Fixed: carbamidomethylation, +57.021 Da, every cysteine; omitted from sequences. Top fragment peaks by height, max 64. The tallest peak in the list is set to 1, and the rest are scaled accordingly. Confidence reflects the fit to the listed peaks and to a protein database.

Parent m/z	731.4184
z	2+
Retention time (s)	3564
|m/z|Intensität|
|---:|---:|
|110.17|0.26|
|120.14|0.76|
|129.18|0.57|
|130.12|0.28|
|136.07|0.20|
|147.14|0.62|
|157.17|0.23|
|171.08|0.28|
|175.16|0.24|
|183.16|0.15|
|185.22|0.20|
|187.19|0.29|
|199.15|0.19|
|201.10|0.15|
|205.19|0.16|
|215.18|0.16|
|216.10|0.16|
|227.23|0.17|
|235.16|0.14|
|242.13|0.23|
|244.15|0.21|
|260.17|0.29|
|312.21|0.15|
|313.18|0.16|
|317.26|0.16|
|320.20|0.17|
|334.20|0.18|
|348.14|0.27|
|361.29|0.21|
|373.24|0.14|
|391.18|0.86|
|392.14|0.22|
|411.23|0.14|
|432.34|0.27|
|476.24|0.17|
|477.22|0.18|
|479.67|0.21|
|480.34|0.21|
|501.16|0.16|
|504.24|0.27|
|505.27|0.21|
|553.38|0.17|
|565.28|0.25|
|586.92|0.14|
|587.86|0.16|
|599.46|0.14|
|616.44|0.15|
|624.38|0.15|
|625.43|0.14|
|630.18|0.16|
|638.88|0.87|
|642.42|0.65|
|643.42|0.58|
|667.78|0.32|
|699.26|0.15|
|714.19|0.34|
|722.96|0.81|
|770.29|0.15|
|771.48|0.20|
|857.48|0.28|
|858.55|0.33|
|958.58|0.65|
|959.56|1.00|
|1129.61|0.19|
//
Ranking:
- ADFGITSKPIATLK [confident, 99%]
PTMs: none
Monoisotopic mass: 1460.8239 Da
Precursor mass error: -1.1 ppm
Ions assigned: 147.14 = y1+, 260.17 = y2+, 361.29 = y3+, 432.34 = y4+, 642.42 = y6+, 857.48 = y8+, 958.58 = y9+, 638.88 = y12++, 187.19 = b2+, 334.20 = b3+, 391.18 = b4+, 504.24 = b5+, 129.18 = y1-H2O+, 242.13 = y2-H2O+, 624.38 = y6-H2O+, 373.24 = b4-H2O+, 476.24 = a5+, 120.14 = imm F, 392.14 = b4+ isotope

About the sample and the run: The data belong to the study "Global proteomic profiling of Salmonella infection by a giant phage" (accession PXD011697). Conditions of this sample: organism: Salmonella enterica serovar Typhimurium; material: cells; medium: M9CA medium with glucose. Digestion: trypsin. Acquisition was done on Orbitrap Fusion Lumos. Expect fragment mass errors of up to 0.5 m/z.